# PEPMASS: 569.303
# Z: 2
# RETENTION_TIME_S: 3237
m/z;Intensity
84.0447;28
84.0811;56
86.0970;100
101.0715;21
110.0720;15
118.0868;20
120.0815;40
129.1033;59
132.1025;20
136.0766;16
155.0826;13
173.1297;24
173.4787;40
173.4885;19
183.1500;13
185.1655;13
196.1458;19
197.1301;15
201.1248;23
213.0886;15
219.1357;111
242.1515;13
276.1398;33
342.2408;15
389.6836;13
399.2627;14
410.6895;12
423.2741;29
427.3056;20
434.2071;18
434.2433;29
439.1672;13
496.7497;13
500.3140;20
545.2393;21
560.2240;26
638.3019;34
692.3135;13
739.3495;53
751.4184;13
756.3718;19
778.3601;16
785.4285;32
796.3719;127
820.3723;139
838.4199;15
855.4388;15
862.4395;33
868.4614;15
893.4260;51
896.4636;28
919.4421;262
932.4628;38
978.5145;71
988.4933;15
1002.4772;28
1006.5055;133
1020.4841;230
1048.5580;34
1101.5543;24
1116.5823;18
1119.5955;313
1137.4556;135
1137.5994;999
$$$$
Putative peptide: KM[Oxidation]QYATGPLL
Conf.: 0.99
Mods: oxidation on M2
Monoisotopic mass: 1136.5900 Da
Intensity explained: 47%
Backbone bonds with an ion: 6 of 9
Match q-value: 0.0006
Precursor neutral mass: 1136.591 Da
Labelled peaks:
132.1025 → y1
342.2408 → y3
399.2627 → y4
500.3140 → y5
276.1398 → b2
638.3019 → b5
739.3495 → b6
796.3719 → b7
893.4260 → b8
1006.5055 → b9
778.3601 → b7-18
389.6836 → b7-18^2
988.4933 → b9-18
978.5145 → a9
1137.5994 → prec
84.0447 → immonium Q-17
84.0811 → immonium K-17
86.0970 → immonium L/I
101.0715 → immonium Q
136.0766 → immonium Y
Likely co-fragmented peptide: KM[Oxidation]PDFGQVTV, charge 2, m/z 569.29; its peaks: y1 118.0868, y2 219.1357, b6 692.3135, b7 820.3723, y8 862.4395, b8 919.4421, b9 1020.4841

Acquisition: The material is from Homo sapiens. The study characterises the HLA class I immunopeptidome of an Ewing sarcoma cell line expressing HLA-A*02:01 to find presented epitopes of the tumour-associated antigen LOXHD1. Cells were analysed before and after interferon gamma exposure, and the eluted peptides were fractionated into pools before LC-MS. Conditions of this sample: run type: fraction series; strain: SK-N-MC expressing HLA-A*02:01; material: cells; health: Ewing sarcoma; treatment: untreated; extract: HLA class I peptides (bb7.2 immunoprecipitation); fraction: 2. No digest: the peptides were measured without adding a protease. The instrument in this experiment was Orbitrap Fusion.